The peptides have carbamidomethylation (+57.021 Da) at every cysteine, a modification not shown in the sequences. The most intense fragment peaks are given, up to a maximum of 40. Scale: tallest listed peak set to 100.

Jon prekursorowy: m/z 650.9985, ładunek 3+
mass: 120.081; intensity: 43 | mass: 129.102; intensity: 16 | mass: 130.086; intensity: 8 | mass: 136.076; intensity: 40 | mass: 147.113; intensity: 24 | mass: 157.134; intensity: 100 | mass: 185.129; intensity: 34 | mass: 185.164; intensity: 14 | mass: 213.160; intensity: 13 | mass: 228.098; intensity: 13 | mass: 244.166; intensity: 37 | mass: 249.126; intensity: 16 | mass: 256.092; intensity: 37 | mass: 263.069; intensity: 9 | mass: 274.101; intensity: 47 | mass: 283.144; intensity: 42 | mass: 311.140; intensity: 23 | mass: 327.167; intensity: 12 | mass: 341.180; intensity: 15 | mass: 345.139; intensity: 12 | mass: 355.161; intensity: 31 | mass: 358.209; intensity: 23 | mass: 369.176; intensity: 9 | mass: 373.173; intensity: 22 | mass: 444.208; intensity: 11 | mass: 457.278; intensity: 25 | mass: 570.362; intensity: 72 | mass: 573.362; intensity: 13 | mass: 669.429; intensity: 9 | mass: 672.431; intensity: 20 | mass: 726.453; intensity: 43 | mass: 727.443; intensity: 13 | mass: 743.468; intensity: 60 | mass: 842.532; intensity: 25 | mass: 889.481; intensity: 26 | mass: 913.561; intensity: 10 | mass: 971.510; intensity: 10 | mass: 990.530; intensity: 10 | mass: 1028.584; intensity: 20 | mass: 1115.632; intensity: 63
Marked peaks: 147.113 y1+ | 244.166 y2+ | 358.209 y3+ | 457.278 y4+ | 570.362 y5+ | 669.429 y6+ | 726.453 y7+ | 274.101 b3+ | 373.173 b4+ | 129.102 y1-H2O+ | 130.086 y1-NH3+ | 341.180 y3-NH3+ | 256.092 b3-H2O+ | 355.161 b4-H2O+ | 185.164 int VI-CO | 213.160 int VI | 283.144 int YF-CO | 311.140 int YF | 120.081 F immonium | 136.076 Y immonium
Top candidate: DGTVIYFEDNAGVIVNPK
Confidence: secure
PTMs: none
Formula: C88H135N21O29
Calculated monoisotopic mass: 1949.9735 Da
Precursor error: +0.1 ppm
Bonds covered: 9 of 17
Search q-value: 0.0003
Protein's organism: Trypanosoma brucei
Observed mass: 1949.974 Da
Stretches of unproven order: D1-T3, I5-A11

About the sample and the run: This sample is of Trypanosoma brucei origin. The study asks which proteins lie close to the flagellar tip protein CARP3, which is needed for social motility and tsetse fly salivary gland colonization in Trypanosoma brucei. Recorded for this sample: material: cells; time: bloodstream form. Protease: trypsin. Instrument = Q Exactive. Processing: isotope clusters collapsed and converted to charge 1; other peaks left as measured.